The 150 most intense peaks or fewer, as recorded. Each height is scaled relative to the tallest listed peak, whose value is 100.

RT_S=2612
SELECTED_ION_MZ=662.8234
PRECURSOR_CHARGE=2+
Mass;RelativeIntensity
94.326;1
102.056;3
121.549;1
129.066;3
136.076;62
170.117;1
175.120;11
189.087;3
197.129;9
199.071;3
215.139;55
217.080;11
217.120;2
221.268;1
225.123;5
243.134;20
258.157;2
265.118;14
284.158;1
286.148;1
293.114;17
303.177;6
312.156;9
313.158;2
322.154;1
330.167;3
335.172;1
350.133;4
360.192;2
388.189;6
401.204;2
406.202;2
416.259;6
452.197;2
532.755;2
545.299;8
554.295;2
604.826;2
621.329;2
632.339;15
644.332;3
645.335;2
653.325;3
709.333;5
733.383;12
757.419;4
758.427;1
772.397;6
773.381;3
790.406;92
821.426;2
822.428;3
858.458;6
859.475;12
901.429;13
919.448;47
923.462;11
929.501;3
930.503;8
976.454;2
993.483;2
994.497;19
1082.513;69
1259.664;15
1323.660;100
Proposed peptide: EIYEGTSEIQR
Estimated probability: 99%
Could also be: none close
PTMs: none
Matched intensity: 68%
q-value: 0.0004
From protein: Short-chain specific acyl-CoA dehydrogenase, mitochondrial (ACADS, P16219)
Position in protein: 389-399
Species: Homo sapiens
Neutral mass: 1323.632 Da
Ions assigned: a1 102.056; imm Y 136.076; y1 175.120; internal-TS 189.087; internal-SE-H2O 199.071; a2 215.139; internal-SE 217.080; b2-H2O 225.123; b2 243.134; internal-YE-CO 265.118; y2-NH3 286.148; internal-YE 293.114; y2 303.177; internal-SEI-H2O 312.156; internal-SEI-H2O isotope 313.158; internal-SEI 330.167; internal-YEG 350.133; b3-H2O 388.189; b3 406.202; y3 416.259; y9-H2O++ 532.755; y4 545.299; y5 632.339; y6 733.383; y7-H2O 772.397; y7-NH3 773.381; y7 790.406; y8-H2O 901.429; y8 919.448; y9 1082.513

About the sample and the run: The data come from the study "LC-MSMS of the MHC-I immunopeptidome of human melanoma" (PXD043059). The sample derives from Homo sapiens. The analysis was done without digesting the sample with a protease. Which instrument? orbitrap.